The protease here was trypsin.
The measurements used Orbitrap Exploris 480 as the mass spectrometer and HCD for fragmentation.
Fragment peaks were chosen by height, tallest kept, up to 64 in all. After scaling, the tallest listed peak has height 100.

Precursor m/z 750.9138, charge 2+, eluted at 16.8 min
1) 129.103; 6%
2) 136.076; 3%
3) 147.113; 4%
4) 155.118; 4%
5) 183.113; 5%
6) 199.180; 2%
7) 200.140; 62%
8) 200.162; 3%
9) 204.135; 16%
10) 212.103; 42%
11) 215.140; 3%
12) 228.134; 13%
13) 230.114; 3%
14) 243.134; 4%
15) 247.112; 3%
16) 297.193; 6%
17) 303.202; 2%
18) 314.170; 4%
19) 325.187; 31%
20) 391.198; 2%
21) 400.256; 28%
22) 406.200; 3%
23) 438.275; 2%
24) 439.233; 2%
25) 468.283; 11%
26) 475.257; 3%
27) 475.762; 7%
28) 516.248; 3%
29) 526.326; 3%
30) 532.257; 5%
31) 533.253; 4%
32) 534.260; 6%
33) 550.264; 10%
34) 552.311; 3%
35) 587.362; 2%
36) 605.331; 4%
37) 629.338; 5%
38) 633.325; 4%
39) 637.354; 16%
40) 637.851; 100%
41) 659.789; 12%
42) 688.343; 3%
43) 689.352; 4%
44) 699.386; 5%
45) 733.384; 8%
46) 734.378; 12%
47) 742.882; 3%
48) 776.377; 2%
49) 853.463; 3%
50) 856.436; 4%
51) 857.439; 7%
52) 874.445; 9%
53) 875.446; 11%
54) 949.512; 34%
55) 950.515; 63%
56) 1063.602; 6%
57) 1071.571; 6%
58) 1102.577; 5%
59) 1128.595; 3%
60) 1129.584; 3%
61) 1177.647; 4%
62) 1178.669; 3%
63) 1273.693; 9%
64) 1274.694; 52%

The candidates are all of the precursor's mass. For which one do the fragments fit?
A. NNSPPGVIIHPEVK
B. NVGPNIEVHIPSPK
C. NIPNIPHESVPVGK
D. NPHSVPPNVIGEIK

C, that is, NIPNIPHESVPVGK.

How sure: 0.99
Matched peaks:
y1-H2O: 129.103
y1: 147.113
a2: 200.140
y2: 204.135
b2: 228.134
a3: 297.193
y3: 303.202
b3: 325.187
y4: 400.256
internal IPNI: 438.275
b4: 439.233
y9^2: 475.257
internal PHESV: 550.264
b5: 552.311
y12^2: 637.354
internal PNIPHE: 688.343
y9: 949.512
y12: 1273.693